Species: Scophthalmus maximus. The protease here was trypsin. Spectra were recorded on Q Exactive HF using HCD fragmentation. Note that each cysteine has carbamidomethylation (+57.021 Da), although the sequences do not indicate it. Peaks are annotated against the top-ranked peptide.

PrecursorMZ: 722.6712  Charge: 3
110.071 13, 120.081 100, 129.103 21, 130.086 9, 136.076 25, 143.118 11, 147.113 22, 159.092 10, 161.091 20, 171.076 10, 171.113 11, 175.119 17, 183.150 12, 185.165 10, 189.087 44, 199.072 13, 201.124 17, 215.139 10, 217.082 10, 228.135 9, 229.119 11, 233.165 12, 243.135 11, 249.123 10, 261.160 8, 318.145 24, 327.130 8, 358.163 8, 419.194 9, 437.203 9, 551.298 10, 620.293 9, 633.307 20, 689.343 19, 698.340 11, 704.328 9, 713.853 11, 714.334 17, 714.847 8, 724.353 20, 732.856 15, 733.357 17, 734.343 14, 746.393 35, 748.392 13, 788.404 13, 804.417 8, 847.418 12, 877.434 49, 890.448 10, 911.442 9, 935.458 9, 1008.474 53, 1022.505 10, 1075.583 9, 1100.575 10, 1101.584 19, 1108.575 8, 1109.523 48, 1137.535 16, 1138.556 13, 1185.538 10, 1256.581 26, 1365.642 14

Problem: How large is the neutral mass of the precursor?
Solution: Mass (neutral) 2164.992 Da, computed as (m/z − 1.00728) × 3.

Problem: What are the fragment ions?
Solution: 110.071: immonium H | 120.081: immonium F | 129.103: y1-18 | 130.086: y1-17 | 136.076: immonium Y | 147.113: y1 | 189.087: a2 | 199.072: b2-18 | 217.082: b2 | 327.130: b3-18 | 358.163: int. EDI | 689.343: y5 | 724.353: y12-17(2+) | 732.856: y12(2+) | 733.357: y12(2+) 13C | 788.404: y6 | 911.442: y15(2+) | 1022.505: y8 | 1137.535: y9 | 1365.642: y11

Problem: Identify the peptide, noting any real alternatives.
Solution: DTQEDIVDLDSFVNQHYK - 0.99
Another precursor seems to contribute: TSFTMMIEEVEK/2 at m/z 722.84, with 437.203: b4 | 633.307: y5 | 746.393: y6 | 877.434: y7 | 1008.474: y8 | 1109.523: y9